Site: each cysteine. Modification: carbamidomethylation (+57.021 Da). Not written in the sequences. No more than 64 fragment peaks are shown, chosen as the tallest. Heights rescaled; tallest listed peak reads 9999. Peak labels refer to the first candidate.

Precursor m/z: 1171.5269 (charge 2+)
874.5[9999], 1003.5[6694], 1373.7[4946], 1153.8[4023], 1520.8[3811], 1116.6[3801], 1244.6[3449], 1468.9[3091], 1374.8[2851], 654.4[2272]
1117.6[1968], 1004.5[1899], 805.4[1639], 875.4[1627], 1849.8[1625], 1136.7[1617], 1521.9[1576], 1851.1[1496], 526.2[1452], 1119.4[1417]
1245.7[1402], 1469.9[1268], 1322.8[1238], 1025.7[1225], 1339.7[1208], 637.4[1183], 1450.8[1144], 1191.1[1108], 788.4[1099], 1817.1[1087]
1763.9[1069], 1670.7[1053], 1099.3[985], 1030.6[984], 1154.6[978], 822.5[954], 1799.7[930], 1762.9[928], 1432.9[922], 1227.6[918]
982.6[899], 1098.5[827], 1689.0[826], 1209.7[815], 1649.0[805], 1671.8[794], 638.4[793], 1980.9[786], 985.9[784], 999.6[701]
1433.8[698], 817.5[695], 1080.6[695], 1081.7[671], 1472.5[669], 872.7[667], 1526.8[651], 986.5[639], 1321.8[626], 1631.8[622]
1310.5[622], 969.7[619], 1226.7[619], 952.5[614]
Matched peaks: 526.2 y4, 654.4 y5 +Q, 817.5 y6 +Y, 874.5 y7 +G, 1003.5 y8 +E, 1116.6 y9 +L, 1244.6 y10 +Q, 1373.7 y11 +E, 1520.8 y12 +F, 1649.0 y13 +Q, 1762.9 y14 +N, 1849.8 y15 +S, 1025.7 y17^2 +SL, 822.5 b7, 1339.7 b11, 1468.9 b12 +E, 637.4 y5-NH3, 986.5 y8-NH3, 1227.6 y10-NH3, 1631.8 y13-NH3, 805.4 b7-NH3, 952.5 b8-NH3, 1080.6 b9-H2O, 1321.8 b11-H2O, 1450.8 b12-H2O, 875.4 y7 iso1, 1004.5 y8 iso1, 1117.6 y9 iso1, 1245.7 y10 iso1, 1374.8 y11 iso1, 1469.9 b12 iso1, 1521.9 y12 iso1, 1763.9 y14 iso1
Top candidate: YESLSNQFEQLEGYQYESK (firm)
Theoretical neutral mass: 2341.0386 Da | Explained intensity: 69% | Protein: ABC transporter, ATP-binding protein (NWMN_1954, A0A0H3K9N2) | Taxon: Staphylococcus aureus | Order not shown by the fragments: Y1-E2, S3-L4, Y16-K19

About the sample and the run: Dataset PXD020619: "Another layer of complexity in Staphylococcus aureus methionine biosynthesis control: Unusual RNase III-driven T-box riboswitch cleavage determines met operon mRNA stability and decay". Sampled organism(s): Staphylococcus aureus subsp. aureus str. Newman. Sample conditions: strain: Newman; material: cells; medium: chemically defined medium without methionine; treatment: methionine addition after methionine deprivation; dose: 10 mM methionine. Protease for the digest: trypsin. Fragments were measured at unit resolution, so match them within 0.5 m/z.